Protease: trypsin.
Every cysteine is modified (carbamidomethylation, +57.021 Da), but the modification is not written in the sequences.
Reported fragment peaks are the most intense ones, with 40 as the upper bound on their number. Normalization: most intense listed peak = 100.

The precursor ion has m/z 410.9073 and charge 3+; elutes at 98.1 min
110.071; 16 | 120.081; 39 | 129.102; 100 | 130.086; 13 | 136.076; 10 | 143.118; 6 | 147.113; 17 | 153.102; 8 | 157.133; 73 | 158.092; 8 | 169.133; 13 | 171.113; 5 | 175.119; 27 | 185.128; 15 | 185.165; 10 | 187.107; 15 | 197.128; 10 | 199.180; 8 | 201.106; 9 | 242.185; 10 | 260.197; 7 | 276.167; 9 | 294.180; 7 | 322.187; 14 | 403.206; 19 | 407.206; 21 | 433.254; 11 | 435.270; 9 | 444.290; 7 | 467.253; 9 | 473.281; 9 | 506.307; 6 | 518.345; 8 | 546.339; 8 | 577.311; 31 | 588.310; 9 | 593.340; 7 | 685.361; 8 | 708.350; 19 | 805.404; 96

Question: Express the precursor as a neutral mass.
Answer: 1229.700 Da, obtained as 3 × (m/z − 1.00728).

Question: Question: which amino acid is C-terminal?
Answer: R, that is, arginine.

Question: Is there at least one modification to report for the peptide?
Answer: None.

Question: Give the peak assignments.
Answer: y1 = 175.119, y2 = 276.167, y3 = 407.206, y5 = 577.311, y6 = 708.350, y7 = 805.404, y7++ = 403.206, y8++ = 467.253, b2 = 185.128, y1-NH3 = 158.092, a2 = 157.133, int GL-CO = 143.118, int GL = 171.113, int LK = 242.185

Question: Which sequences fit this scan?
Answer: AILKPMGLMTR
P(correct): 0.99